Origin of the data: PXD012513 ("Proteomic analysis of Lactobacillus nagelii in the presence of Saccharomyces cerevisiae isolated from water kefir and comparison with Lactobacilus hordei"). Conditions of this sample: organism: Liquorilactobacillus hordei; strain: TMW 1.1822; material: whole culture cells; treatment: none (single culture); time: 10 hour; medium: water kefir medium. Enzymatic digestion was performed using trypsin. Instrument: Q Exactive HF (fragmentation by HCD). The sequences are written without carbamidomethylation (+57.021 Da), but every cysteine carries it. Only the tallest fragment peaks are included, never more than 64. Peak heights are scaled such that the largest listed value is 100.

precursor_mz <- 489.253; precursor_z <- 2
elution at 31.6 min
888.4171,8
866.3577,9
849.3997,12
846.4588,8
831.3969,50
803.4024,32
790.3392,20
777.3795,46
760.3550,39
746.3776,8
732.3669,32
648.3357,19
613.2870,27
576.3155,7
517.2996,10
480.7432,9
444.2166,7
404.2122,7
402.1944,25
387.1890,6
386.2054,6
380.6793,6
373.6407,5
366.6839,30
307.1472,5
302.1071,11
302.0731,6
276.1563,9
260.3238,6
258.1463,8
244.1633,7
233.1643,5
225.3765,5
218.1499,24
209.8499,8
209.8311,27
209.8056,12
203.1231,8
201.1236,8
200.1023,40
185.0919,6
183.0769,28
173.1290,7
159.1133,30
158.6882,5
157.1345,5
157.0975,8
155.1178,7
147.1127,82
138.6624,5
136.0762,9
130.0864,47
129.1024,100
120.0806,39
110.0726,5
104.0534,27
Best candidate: MNRPNFAK
Match probability: 0.98
Mods: none
Chemical formula: C42H68N14O11S
Theoretical neutral mass: 976.4913 Da
Bonds covered: 5 of 7
Protein's organism: Liquorilactobacillus hordei
Neutral mass: 976.491 Da
Matched peaks: 147.11: y1+, 218.15: y2+, 576.32: y5+, 846.46: y7+, 402.19: b3+, 613.29: b5+, 307.15: b5++, 760.36: b6+, 380.68: b6++, 831.40: b7+, 129.10: y1-H2O+, 130.09: y1-NH3+, 201.12: y2-NH3+, 803.40: a7+, 480.74: precursor-NH3++, 104.05: imm M, 120.08: imm F